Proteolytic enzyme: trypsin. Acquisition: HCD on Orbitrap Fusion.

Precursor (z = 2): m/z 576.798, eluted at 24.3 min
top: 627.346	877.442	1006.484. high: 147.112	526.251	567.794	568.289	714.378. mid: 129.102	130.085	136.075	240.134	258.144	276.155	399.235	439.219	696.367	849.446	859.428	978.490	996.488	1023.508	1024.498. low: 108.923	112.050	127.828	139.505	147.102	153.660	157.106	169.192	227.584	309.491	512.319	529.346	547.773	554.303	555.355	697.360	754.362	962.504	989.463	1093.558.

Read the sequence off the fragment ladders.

Precursor m/z = 576.798, charge = 2+, neutral mass = 1151.581 Da.

The y ladder begins at 19.018 (water plus a proton) and is read from the C-terminus:
y1 147.112: +128.094 = K
y2 276.155: +129.043 = E
y3 439.219: +163.064 = Y
y4 526.251: +87.032 = S
y6 754.362: +228.111 = a gap (could be D + L/I, or E + V, or M + P, in either order)
y8 996.488: +242.126 = a gap (could be E + L/I, or K + N, in either order)
Taking the last y ion from MH+ leaves 156.10 = R

b series from the N-terminal end, starting value H+ (1.007):
b? 399.235: +398.228 = a stretch of undetermined residues
b? 512.319: +113.084 = L/I
b? 627.346: +115.027 = D
b? 714.378: +87.032 = S
b? 877.442: +163.064 = Y
b? 1006.484: +129.042 = E
Going from the last b ion to the whole peptide (MH+ minus water): 128.09 = K

From these steps alone: R[242.126]LDSYEK. I and L are not distinguished.

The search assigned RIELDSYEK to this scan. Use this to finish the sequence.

Gap 242.126 -> IE (242.127)
Calculated mass 1151.582 Da; observed 1151.581 Da.

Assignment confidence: very strong, 99%
Interpreted peaks:
129.102: y1-H2O
130.085: y1-NH3
136.075: Y immonium
147.112: y1
258.144: y2-H2O
276.155: y2
399.235: b3
439.219: y3
512.319: b4
526.251: y4
567.794: precursor-H2O++
568.289: precursor-NH3++
627.346: b5
696.367: b6-H2O
714.378: b6
754.362: y6
849.446: a7
859.428: b7-H2O
877.442: b7
978.490: a8
989.463: b8-NH3
996.488: y8
1006.484: b8